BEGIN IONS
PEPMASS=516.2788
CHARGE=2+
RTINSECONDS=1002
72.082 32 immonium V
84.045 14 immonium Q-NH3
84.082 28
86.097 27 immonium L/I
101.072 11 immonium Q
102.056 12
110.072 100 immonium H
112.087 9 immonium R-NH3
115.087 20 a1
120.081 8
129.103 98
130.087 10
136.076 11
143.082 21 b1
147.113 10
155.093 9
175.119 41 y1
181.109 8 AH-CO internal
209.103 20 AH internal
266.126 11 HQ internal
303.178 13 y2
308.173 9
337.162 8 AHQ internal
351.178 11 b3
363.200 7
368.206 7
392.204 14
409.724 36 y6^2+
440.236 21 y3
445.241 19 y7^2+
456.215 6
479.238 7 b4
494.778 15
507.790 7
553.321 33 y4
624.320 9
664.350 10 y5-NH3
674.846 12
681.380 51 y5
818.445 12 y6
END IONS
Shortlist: {"[Carbamyl]-VAHQLHQR": 0.99}
Modified residues: carbamylation on the N-terminus
Elemental formula: C43H70N18O12
Monoisotopic mass: 1030.5421 Da
Precursor mass error: +1.0 ppm
Share of listed intensity explained: 66%
Protein match: Sushi domain-containing protein 2 (SUSD2, Q9UGT4)
Residues: 707-714
Measured neutral mass: 1030.543 Da

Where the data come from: Organism(s): Homo sapiens. Experimental condition: material: lung tissue; clinical group: adjacent non-tumor lung; method: label-free LC-MS/MS, Q Exactive, basic reversed-phase fractionation; fraction: bRPLC fraction 07. The proteins were cleaved with trypsin. Fragmentation method: HCD.